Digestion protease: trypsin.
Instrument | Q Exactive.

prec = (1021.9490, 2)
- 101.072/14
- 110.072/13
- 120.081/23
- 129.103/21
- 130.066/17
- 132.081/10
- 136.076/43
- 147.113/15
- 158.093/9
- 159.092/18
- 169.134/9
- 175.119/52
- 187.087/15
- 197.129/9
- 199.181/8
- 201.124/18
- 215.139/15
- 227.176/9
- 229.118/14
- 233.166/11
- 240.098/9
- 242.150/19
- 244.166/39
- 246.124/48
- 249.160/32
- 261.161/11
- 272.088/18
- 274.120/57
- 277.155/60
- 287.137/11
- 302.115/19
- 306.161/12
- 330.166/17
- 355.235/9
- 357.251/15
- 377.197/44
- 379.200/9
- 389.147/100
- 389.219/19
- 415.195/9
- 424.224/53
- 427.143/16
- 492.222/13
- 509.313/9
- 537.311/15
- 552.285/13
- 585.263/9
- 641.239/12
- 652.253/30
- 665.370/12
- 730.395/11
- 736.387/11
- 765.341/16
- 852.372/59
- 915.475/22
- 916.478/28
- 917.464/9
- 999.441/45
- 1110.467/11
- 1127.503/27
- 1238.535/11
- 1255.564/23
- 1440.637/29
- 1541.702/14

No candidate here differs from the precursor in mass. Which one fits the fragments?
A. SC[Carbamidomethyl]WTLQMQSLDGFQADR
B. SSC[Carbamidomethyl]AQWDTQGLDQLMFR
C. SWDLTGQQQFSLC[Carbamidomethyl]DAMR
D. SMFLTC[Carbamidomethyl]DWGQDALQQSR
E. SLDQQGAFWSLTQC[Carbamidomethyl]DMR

Candidate C.

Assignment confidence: 90%
Assignments: y1 (175.12), y2 (306.16), y3 (377.20), y4 (492.22), y5 (652.25), y6 (765.34), y7 (852.37), y8 (999.44), y9 (1127.50), y10 (1255.56), y12 (1440.64), y13 (1541.70), b2 (274.12), b3 (389.15), y1-NH3 (158.09), y9-NH3 (1110.47), y10-NH3 (1238.54), b5-H2O (585.26), a2 (246.12), internal LT-H2O (197.13), internal SL (201.12), internal LT (215.14), internal DL (229.12), internal TGQ (287.14), internal WD (302.12), internal DLT (330.17), internal TGQQ (415.20), Imm-Q (101.07), Imm-F (120.08), Imm-W (159.09)